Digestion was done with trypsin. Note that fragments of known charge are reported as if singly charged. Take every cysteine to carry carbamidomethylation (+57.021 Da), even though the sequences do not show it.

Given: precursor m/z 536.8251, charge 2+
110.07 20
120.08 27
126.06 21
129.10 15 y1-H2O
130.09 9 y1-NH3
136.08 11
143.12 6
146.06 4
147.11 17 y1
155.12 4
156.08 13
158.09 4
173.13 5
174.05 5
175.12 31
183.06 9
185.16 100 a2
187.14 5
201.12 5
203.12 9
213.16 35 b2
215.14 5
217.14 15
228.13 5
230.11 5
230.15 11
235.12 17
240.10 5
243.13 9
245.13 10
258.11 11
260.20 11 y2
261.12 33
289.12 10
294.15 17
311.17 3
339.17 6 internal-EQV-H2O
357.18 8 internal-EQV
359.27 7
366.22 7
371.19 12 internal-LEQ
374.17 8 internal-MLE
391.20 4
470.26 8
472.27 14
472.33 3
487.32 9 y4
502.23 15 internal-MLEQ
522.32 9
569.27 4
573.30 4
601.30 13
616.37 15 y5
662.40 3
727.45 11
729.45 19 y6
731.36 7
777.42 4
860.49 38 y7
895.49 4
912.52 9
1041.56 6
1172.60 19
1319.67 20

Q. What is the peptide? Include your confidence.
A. LVMLEQVIK
Conf.: 99%

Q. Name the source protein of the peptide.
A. (S)-3-amino-2-methylpropionate transaminase (LOC118266959, A0A9R0F161, Spodoptera frugiperda), residues 393 to 401 (not unique: other genes encoding it, 1).

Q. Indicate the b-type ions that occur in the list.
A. b2.

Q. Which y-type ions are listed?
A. y1, y2, y4, y5, y6 and y7.